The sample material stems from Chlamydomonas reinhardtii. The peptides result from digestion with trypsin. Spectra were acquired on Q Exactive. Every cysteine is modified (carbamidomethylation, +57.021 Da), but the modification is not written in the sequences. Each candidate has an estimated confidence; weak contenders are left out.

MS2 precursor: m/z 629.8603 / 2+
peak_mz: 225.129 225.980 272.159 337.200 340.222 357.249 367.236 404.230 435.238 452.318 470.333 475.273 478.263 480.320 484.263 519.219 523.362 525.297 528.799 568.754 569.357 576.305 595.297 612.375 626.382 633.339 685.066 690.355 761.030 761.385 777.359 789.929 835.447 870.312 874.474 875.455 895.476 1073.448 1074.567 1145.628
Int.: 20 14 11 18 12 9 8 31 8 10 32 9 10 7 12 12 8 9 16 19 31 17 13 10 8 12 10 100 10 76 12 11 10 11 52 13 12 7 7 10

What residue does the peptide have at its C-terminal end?
Arginine [R].

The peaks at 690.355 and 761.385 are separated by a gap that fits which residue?
Peak-to-peak difference 71.030; matches alanine (A), residue mass 71.037.

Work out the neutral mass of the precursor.
1257.706 Da [(m/z − 1.00728) × 2].

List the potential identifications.
- LASLLAGGTASAAR	99%

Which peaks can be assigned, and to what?
404.23: y(4); 576.31: y(6); 633.34: y(7); 690.36: y(8); 761.39: y(9); 874.47: y(10); 1145.63: y(13); 272.16: b(3); 569.36: b(6); 626.38: b(7); 528.80: y(12)-H2O²⁺; 367.24: b(4)-H2O; 480.32: b(5)-H2O

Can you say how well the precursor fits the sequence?
With a calculated m/z of 629.8593, the error comes to +1.5 ppm.

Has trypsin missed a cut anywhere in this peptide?
Missed cleavages: none.

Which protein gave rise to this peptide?
4-aminobutyrate aminotransferase (CHLRE_09g413750v5, A0A2K3DFW6), residues 5 to 18.

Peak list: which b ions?
b3, b6 and b7.